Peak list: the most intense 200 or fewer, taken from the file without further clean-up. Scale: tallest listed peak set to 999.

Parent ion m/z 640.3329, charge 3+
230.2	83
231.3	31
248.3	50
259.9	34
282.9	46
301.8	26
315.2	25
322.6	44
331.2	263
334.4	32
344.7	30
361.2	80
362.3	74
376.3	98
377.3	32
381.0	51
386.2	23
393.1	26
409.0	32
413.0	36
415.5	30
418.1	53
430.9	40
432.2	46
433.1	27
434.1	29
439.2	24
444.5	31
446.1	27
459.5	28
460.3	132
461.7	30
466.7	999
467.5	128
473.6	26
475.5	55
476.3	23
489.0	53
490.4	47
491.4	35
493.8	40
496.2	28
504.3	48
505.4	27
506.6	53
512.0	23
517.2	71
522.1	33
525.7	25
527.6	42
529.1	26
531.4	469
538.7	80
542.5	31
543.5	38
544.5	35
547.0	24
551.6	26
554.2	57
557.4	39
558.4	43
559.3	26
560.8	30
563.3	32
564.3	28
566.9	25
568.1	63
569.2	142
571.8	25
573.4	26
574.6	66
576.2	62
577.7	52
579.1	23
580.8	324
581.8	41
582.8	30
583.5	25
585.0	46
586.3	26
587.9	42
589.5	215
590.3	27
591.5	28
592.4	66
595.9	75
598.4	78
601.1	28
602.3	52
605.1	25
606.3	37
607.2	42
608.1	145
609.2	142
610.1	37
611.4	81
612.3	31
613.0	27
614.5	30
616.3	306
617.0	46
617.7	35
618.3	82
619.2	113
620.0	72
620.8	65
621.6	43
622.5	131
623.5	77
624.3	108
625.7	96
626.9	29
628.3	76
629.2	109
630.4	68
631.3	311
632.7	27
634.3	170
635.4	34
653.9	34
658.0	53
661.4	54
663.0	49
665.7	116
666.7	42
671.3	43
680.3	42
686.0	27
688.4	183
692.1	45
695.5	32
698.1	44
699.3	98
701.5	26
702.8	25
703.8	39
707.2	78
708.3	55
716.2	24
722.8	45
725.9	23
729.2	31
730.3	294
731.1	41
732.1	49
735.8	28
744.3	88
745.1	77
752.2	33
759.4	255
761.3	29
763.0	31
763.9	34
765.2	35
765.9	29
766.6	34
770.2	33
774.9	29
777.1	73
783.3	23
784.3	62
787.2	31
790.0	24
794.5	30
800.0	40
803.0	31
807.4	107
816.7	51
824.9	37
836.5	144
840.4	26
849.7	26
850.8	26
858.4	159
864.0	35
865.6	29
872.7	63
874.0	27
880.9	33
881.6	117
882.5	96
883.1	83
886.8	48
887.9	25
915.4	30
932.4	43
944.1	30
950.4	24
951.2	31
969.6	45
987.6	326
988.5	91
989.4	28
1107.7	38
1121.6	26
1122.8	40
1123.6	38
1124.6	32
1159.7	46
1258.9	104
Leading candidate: (+229.16)-RC(+57.02)DVGDEVAVEATLR [confident, 99%]
Theoretical neutral mass: 1917.9781 Da | Error: -0.6 ppm | Matched intensity: 29% | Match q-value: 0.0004 | Protein match: Highly reducing polyketide synthase sdnO (PAPYR_8743, A0ABQ8UFG9) | Observed mass: 1917.977 Da
Ion assignments: b6++ 466.7, b7++ 531.4, y9 987.6, b9++ 616.3, b11++ 730.3, b3++ 331.2, y7 759.4, y6 688.4, y8 858.4, y4 460.3, b10++ 665.7, b13-H2O++ 807.4, y9 isotope 988.5, y11 1159.7, b6 932.4

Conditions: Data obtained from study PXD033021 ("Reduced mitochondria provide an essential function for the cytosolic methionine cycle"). This sample is of Paratrimastix pyriformis origin. Recorded for this sample: material: cells; tmt channels: differential centrifugation subcellular fractions (LOPIT). Enzymatic digestion was performed using trypsin. The measurements used Orbitrap Fusion as the mass spectrometer and CID for fragmentation. Expect fragment mass errors of up to 0.5 m/z.